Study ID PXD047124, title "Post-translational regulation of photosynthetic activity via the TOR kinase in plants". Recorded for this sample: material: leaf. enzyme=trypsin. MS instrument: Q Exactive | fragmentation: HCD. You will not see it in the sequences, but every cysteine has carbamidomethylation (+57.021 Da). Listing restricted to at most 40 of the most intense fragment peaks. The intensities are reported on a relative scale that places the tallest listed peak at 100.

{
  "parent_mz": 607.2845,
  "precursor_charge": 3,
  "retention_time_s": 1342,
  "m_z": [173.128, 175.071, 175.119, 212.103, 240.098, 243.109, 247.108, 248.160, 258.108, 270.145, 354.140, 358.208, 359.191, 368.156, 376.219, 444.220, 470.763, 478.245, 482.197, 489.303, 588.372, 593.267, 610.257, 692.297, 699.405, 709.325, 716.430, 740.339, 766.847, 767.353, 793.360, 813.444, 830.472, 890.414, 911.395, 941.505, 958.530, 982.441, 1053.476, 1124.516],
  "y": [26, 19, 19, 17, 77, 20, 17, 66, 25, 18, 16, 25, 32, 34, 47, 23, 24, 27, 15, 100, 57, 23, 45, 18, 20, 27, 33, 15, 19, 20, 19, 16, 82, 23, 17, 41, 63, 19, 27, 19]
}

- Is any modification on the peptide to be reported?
  No reportable modification.

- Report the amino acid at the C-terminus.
  Arginine, symbol R.

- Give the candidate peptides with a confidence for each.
  SSLAAEHAAAGNFDTAMR - 0.99

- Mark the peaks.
  175.071 b2
175.119 y1
243.109 int AGN
270.145 b3-H2O
359.191 b4
478.245 y4
593.267 y5
740.339 y6
766.847 y15++
767.353 y15++ iso1
911.395 y8
982.441 y9
1053.476 y10
1124.516 y11

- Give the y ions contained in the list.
  y1, y4, y5, y6, y8, y9, y10, y11 and y15.